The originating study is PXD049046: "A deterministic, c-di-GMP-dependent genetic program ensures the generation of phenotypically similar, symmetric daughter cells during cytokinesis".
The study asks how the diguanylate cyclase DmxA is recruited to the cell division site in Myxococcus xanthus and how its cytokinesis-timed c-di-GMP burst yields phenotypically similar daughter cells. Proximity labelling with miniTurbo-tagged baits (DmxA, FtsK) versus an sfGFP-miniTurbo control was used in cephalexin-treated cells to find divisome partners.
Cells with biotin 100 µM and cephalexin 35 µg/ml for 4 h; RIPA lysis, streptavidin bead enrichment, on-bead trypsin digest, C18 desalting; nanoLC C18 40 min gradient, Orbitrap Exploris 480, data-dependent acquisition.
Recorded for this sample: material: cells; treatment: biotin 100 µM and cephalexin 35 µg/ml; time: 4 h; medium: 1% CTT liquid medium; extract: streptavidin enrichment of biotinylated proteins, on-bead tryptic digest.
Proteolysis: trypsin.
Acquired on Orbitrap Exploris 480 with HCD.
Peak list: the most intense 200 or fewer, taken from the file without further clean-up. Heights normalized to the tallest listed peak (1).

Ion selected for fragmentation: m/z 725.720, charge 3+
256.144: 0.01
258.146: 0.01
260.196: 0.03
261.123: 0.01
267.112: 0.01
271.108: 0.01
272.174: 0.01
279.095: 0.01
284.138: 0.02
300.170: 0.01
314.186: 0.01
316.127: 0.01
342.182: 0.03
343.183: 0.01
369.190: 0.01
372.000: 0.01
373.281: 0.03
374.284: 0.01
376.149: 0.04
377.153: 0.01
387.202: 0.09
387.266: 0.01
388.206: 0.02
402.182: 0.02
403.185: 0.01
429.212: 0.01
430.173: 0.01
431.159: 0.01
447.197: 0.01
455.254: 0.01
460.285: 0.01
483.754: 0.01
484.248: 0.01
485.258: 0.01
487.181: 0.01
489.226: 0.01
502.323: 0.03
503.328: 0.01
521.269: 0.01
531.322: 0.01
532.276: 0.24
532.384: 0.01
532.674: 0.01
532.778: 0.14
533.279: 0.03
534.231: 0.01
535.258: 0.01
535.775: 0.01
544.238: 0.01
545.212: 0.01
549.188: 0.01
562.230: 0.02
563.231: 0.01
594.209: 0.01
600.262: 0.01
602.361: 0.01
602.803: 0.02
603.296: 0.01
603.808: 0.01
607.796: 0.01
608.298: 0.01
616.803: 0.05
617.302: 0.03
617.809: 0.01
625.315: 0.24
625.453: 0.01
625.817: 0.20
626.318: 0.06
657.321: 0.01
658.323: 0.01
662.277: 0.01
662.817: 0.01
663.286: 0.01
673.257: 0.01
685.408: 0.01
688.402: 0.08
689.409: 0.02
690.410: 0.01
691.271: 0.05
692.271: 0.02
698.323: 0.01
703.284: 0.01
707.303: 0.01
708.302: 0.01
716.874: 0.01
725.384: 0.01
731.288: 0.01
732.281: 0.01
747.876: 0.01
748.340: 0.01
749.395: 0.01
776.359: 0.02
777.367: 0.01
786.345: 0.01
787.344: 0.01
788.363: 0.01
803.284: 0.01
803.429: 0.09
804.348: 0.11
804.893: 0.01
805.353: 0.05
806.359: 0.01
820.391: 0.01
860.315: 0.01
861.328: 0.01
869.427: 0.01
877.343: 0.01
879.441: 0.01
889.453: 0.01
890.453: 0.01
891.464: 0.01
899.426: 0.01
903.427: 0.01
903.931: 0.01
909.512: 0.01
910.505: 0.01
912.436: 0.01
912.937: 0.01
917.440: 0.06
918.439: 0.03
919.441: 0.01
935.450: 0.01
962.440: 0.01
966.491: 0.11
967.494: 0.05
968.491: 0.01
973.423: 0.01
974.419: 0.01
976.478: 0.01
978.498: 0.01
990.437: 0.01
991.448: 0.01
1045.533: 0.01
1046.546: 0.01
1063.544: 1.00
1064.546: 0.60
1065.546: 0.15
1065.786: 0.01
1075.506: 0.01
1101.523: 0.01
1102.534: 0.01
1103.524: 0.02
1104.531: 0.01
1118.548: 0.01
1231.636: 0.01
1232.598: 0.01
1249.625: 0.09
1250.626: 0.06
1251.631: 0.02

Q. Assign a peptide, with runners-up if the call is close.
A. EVIDLRSLWPYDWELIK
Posterior probability: 0.99

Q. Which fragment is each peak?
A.
256.144,internal WP-CO
260.196,y2
261.123,internal PY
272.174,internal LW-CO
279.095,internal YD
284.138,internal WP
300.170,internal LW
316.127,internal WE
369.190,internal SLW-H2O
373.281,y3
374.284,y3 13C
376.149,internal PYD
377.153,internal PYD 13C
387.202,internal SLW
388.206,internal SLW 13C
429.212,internal WEL
455.254,b8-NH3²⁺
483.754,y7²⁺
502.323,y4
503.328,y4 13C
532.276,y8²⁺
532.778,y8²⁺ 13C
533.279,y8²⁺ 13C2
544.238,internal DWEL
562.230,internal WPYD
563.231,internal WPYD 13C
616.803,y9-NH3²⁺
617.302,y9-NH3²⁺ 13C
617.809,y9-NH3²⁺ 13C2
625.315,y9²⁺
625.817,y9²⁺ 13C
626.318,y9²⁺ 13C2
688.402,y5
689.409,y5 13C
690.410,y5 13C2
691.271,internal PYDWE
692.271,internal PYDWE 13C
803.429,y6
966.491,y7
967.494,y7 13C
968.491,y7 13C2
1045.533,y8-H2O
1063.544,y8
1064.546,y8 13C
1065.546,y8 13C2
1232.598,y9-NH3
1249.625,y9
1250.626,y9 13C
1251.631,y9 13C2

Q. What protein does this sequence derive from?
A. 3-methyl-2-oxobutanoate dehydrogenase (BHS09_22600, A0AAE6KTN0), residues 255 to 271 (not unique: other genes encoding it, 2).

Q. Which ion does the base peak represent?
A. m/z 1063.544 is assigned as y8, that is, the last 8 residues (PYDWELIK), charge 1+.

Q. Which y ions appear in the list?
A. y2, y3, y4, y5, y6, y7, y8 and y9.

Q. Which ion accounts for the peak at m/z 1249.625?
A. The peak at m/z 1249.625 is y9: the last 9 residues (WPYDWELIK), charge 1+.